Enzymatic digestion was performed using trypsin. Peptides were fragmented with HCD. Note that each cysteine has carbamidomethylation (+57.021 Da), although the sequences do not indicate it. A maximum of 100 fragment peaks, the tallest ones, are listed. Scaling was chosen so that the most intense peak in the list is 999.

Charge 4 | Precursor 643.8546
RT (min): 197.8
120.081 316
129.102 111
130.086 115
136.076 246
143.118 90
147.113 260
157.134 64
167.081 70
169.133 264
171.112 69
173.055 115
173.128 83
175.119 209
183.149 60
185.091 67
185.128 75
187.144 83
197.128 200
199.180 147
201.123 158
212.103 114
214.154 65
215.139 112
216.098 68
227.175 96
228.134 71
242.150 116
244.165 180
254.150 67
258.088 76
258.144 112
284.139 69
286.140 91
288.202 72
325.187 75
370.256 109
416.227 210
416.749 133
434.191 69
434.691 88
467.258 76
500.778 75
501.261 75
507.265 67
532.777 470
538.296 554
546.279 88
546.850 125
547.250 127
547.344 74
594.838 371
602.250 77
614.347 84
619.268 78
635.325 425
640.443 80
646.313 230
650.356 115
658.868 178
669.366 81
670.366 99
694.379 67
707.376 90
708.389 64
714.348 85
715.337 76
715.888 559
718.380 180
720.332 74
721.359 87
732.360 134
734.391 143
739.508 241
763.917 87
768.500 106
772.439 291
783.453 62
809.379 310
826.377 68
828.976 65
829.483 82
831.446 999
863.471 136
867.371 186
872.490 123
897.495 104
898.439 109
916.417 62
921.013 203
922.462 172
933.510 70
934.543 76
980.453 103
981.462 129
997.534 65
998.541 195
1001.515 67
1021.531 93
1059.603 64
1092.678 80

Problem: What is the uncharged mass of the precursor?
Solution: 2571.389 Da, calculated as (m/z − 1.00728) × 4.

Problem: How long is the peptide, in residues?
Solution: Residue count: 23.

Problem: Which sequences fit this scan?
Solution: QLTEM(ox)LPSILNQLGADSLTSLRR
Reliability: probable, 90%

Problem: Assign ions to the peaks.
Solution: 175.119 [y(1)], 214.154 [a(2)], 242.150 [b(2)], 325.187 [b(3)-H2O], 500.778 [y(9)-H2O²⁺], 538.296 [y(10)²⁺], 594.838 [y(11)²⁺], 602.250 [b(5)-NH3], 614.347 [y(17)³⁺], 650.356 [y(12)-NH3²⁺], 658.868 [y(12)²⁺], 707.376 [y(13)-NH3²⁺], 714.348 [b(6)-H2O], 715.337 [b(6)-NH3], 715.888 [y(13)²⁺], 732.360 [b(6)], 763.917 [y(14)-NH3²⁺], 828.976 [y(15)²⁺], 829.483 [y(15)²⁺ 13C], 872.490 [y(16)²⁺], 898.439 [b(8)-H2O], 921.013 [y(17)²⁺]

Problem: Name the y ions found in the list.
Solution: y1, y10, y11, y12, y13, y15, y16 and y17.

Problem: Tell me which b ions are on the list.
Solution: b2 and b6.